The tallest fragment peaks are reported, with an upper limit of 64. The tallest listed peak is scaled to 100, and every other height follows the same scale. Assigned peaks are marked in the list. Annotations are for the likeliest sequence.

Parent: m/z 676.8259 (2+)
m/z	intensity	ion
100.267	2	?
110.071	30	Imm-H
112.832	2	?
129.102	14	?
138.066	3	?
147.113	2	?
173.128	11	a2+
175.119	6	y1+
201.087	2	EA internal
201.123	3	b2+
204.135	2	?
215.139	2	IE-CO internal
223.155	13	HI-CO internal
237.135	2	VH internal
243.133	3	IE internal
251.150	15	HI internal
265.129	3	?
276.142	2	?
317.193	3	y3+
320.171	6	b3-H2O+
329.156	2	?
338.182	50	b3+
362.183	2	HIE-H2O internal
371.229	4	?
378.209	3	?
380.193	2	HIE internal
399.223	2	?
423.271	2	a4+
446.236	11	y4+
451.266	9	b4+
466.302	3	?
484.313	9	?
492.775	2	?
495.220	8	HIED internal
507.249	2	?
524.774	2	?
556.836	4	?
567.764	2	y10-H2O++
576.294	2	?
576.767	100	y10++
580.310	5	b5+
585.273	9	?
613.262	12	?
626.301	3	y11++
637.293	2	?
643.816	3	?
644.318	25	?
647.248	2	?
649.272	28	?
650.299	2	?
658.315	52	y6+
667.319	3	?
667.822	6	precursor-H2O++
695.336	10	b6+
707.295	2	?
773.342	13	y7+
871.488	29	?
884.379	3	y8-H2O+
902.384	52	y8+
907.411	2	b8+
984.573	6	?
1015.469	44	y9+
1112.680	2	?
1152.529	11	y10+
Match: TVHIEDPDEAAR
Confidence in the match: high
Other possibilities: nothing close
Theoretical neutral mass: 1351.6368 Da
Precursor error: +0.3 ppm
Share of listed intensity explained: 72%
Cleavages seen: 9 of 11
Neutral mass: 1351.637 Da

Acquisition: Digestion of the proteins employed trypsin. Precursors were fragmented using HCD; instrument: Orbitrap Exploris 480.